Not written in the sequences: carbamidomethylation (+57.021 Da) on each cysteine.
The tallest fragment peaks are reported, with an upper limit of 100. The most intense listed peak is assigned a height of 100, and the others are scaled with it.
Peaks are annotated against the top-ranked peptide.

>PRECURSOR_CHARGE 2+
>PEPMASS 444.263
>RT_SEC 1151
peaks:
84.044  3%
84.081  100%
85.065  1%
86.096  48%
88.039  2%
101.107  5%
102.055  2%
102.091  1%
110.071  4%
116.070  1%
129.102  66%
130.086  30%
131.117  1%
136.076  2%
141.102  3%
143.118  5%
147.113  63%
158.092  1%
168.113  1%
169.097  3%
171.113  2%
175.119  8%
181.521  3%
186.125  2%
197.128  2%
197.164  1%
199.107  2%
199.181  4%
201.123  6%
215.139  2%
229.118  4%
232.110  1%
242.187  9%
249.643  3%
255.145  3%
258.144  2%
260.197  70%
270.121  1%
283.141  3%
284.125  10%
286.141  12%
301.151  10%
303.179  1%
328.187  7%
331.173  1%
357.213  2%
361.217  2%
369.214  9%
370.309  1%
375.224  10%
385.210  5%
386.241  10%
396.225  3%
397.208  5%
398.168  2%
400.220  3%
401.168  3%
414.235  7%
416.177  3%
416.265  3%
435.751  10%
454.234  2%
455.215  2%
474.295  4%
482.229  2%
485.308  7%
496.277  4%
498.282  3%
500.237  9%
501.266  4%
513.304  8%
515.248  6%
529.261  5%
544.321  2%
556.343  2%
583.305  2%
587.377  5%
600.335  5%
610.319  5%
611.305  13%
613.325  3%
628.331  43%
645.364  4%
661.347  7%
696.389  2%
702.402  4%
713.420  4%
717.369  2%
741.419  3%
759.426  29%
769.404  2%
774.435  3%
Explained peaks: immonium K-NH3 84.081; y1-H2O 129.102; y1 147.113; immonium L/I 86.096; y1-NH3 130.086; y7 759.426; b3-NH3 284.125; b3 301.151; prec-NH3++ 435.751; y3 375.224; b5 513.304; a5 485.308; int(DVL) 328.187; a1 101.107; int(GDVL) 385.210; y5 587.377; y6 702.402; a7 713.420; b5-NH3 496.277; b7 741.419; b2-NH3 169.097; b4 400.220; b3-H2O 283.141; immonium E-H2O 84.044; immonium E 102.055; y2-H2O 258.144; y3-H2O 357.213; immonium D 88.039; b2 186.125; b2-H2O 168.113
Top hit: KGDVLVEK [55%]; alternatively KGVDLVEK [20%]; alternatively anything else [25%]

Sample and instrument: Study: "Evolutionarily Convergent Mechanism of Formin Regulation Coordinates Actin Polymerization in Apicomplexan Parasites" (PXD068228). Species of origin: Toxoplasma gondii ME49. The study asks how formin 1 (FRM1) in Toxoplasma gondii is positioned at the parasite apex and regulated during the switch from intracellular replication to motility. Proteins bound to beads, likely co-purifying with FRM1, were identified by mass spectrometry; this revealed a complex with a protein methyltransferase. The sample: strain: ME49; extract: in-gel tryptic digest. Proteins were proteolysed with trypsin. Tandem mass spectra were obtained on Orbitrap Eclipse.